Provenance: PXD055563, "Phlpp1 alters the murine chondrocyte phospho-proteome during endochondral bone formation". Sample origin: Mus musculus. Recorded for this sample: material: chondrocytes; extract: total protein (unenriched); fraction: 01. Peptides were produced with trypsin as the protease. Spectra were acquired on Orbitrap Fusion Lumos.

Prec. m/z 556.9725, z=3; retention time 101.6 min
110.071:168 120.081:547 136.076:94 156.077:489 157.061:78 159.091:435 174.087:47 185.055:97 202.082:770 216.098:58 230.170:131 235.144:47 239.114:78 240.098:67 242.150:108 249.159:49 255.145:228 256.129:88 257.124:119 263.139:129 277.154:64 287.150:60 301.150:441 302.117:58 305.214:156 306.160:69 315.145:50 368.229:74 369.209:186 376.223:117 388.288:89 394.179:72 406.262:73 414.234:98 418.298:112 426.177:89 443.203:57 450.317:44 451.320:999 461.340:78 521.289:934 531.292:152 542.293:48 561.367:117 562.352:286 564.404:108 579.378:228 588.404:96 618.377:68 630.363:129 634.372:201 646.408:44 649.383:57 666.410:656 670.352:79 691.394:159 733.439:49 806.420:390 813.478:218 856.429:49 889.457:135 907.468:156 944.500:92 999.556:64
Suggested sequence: SNVIQQWFSQK(tmtpro)
Reliability: 99%
Not ruled out: none
Modified residues: a TMTpro tag on K11
Calculated mass: 1667.8956 Da
Precursor mass error: +0.0 ppm
Share of listed intensity explained: 52%
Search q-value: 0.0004
Protein match: CD109 antigen (Cd109, Q8R422)
Species: Mus musculus
Measured neutral mass: 1667.896 Da
Fragment assignments:
110.071 168 unassigned
120.081 547 immonium F
136.076 94 unassigned
156.077 489 unassigned
157.061 78 unassigned
159.091 435 immonium W
174.087 47 a2
185.055 97 b2-NH3
202.082 770 b2
216.098 58 SQ internal
230.170 131 unassigned
235.144 47 unassigned
239.114 78 unassigned
240.098 67 unassigned
242.150 108 IQ internal
249.159 49 unassigned
255.145 228 unassigned
256.129 88 unassigned
257.124 119 QQ internal
263.139 129 unassigned
277.154 64 unassigned
287.150 60 QW-CO internal
301.150 441 b3
302.117 58 unassigned
305.214 156 tag ion
306.160 69 unassigned
315.145 50 QW internal
368.229 74 unassigned
369.209 186 unassigned
376.223 117 unassigned
388.288 89 unassigned
394.179 72 unassigned
406.262 73 unassigned
414.234 98 b4
418.298 112 unassigned
426.177 89 unassigned
443.203 57 QQW internal
450.317 44 unassigned
451.320 999 y1
461.340 78 unassigned
521.289 934 unassigned
531.292 152 unassigned
542.293 48 b5
561.367 117 y2-H2O
562.352 286 y2-NH3
564.404 108 unassigned
579.378 228 y2
588.404 96 unassigned
618.377 68 unassigned
630.363 129 unassigned
634.372 201 unassigned
646.408 44 unassigned
649.383 57 y3-NH3
666.410 656 y3
670.352 79 b6
691.394 159 unassigned
733.439 49 unassigned
806.420 390 unassigned
813.478 218 y4
856.429 49 b7
889.457 135 unassigned
907.468 156 unassigned
944.500 92 unassigned
999.556 64 y5